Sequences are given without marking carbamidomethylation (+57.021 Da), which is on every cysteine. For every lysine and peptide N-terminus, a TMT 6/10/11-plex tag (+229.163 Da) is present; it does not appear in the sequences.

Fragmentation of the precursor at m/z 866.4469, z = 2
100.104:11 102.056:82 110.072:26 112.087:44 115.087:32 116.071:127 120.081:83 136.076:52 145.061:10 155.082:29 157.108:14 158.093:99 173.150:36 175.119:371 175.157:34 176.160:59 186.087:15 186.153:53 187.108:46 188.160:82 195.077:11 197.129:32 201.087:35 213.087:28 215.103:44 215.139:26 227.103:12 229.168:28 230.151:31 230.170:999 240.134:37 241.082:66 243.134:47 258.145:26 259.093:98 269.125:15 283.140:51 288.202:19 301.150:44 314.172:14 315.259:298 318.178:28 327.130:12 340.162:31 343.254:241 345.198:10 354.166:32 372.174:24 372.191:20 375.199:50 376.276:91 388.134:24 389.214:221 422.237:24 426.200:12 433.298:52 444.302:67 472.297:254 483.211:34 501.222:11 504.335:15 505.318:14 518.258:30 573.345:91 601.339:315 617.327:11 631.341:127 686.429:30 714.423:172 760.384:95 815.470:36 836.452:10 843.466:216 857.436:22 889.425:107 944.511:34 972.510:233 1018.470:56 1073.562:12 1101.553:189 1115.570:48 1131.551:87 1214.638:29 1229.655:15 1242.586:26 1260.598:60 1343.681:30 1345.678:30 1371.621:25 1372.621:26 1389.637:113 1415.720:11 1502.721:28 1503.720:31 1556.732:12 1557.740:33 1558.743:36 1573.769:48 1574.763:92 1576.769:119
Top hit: IEELEEEIEAE(+14.02)R
Match probability: 0.45
Other candidates: IEELEEELEAE(+14.02)R (confidence 0.45)
Matched peaks (first sequence):
m/z 102.056: imm. E
m/z 112.087: imm. R-NH3
m/z 157.108: y1-H2O
m/z 158.093: y1-NH3
m/z 175.119: y1
m/z 187.108: int AE(+14.02)-CO
m/z 201.087: int EA
m/z 215.103: int AE(+14.02)
m/z 215.139: int EL-CO
m/z 230.170: cleaved tag
m/z 241.082: int EE-H2O
m/z 243.134: int EL
m/z 259.093: int EE
m/z 301.150: y2-NH3
m/z 314.172: int IEA
m/z 315.259: a1
m/z 318.178: y2
m/z 343.254: b1
m/z 354.166: int EEL-H2O
m/z 372.174: int EEL
m/z 372.191: y3-NH3
m/z 388.134: int EEE
m/z 389.214: y3
m/z 444.302: a2
m/z 472.297: b2
m/z 501.222: int EELE
m/z 518.258: y4
m/z 573.345: a3
m/z 601.339: b3
m/z 631.341: y5
m/z 686.429: a4
m/z 714.423: b4
m/z 760.384: y6
m/z 815.470: a5
m/z 843.466: b5
m/z 857.436: precursor-H2O^2+
m/z 889.425: y7
m/z 944.511: a6
m/z 972.510: b6
m/z 1018.470: y8
m/z 1073.562: a7
m/z 1101.553: b7
m/z 1131.551: y9
m/z 1214.638: b8
m/z 1242.586: y10-H2O
m/z 1260.598: y10
m/z 1343.681: b9
m/z 1371.621: y11-H2O
m/z 1372.621: y11-NH3
m/z 1389.637: y11

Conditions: The biological source of the sample is Mus musculus. The sample: strain: C57BL/6 background; material: tibialis anterior muscle; health: mixed: healthy and Duchenne muscular dystrophy models; time: 80 weeks of age; multiplexed genotypes: wild type, mdx, mdx52 (3 mice each); fraction: IEF fraction 22. The peptides come from proteins digested with trypsin. The mass spectrometer used was Q Exactive, with HCD as the fragmentation method.